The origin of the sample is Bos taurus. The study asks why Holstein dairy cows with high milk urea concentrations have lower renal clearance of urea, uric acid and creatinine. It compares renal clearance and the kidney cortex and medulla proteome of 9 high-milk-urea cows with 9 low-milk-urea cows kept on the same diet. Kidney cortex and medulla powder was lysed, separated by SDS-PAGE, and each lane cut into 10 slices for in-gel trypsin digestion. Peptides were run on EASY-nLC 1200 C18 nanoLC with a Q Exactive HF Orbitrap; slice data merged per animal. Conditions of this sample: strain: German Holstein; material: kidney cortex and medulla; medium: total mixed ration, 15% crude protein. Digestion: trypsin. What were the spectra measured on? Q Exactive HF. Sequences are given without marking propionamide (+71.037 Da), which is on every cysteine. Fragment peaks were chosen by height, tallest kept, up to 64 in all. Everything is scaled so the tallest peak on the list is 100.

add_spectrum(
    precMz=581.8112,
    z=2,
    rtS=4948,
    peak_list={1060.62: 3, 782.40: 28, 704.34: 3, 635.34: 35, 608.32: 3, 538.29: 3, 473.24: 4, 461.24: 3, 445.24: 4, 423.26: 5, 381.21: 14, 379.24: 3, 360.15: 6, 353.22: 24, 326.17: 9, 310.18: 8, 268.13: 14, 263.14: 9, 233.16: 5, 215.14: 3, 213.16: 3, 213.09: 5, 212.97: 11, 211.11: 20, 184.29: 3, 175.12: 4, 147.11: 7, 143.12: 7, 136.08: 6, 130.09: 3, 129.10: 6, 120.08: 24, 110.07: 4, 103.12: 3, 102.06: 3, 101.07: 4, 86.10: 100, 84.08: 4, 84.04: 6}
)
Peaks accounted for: 84.08 = immonium K-NH3; 86.10 = immonium L/I; 120.08 = immonium F; 129.10 = y1-H2O+; 130.09 = y1-NH3+; 136.08 = immonium Y; 147.11 = y1+; 211.11 = b2+; 213.09 = internal PD; 268.13 = b3+; 310.18 = y2+; 326.17 = internal PDI; 353.22 = a4+; 360.15 = internal FPD; 381.21 = b4+; 423.26 = y3+; 473.24 = internal IFPD; 538.29 = y4+; 635.34 = y5+; 782.40 = y6+
Proposed sequence: IN[-17.0265]GIFPDIYK - 0.75